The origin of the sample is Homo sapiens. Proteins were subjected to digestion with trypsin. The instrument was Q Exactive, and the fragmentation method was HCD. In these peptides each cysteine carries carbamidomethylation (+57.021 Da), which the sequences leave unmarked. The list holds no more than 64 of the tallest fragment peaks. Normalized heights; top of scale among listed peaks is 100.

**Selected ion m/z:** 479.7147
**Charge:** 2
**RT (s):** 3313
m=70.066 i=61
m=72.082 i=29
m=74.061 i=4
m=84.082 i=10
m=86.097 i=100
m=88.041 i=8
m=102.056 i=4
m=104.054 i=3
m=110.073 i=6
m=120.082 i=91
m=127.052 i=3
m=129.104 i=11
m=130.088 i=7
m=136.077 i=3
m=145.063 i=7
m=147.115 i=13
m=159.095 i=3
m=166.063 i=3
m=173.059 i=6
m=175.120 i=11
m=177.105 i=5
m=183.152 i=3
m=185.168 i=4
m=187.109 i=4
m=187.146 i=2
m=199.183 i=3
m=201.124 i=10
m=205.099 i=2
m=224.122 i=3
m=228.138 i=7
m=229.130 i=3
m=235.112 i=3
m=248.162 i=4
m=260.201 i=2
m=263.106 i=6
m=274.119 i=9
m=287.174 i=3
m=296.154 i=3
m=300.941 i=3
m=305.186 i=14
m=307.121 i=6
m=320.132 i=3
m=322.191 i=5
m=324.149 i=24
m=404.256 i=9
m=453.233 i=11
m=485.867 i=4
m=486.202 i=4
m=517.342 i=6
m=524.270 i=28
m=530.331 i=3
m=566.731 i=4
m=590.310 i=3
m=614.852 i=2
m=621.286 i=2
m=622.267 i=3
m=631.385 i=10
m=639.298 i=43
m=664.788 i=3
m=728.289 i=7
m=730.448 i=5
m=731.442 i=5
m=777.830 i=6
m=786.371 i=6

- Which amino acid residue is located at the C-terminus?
  Arginine, symbol R.

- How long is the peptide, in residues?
  Residue count: 8.

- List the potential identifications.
  DGFDAMFR
Assignment confidence: confident

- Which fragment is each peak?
  120.08 → imm(F)
639.30 → y5
524.27 → y4
175.12 → y1
453.23 → y3
88.04 → a1
145.06 → a2
786.37 → y6
173.06 → b2
322.19 → y2
320.13 → b3
622.27 → y5-17
104.05 → imm(M)
621.29 → y5-18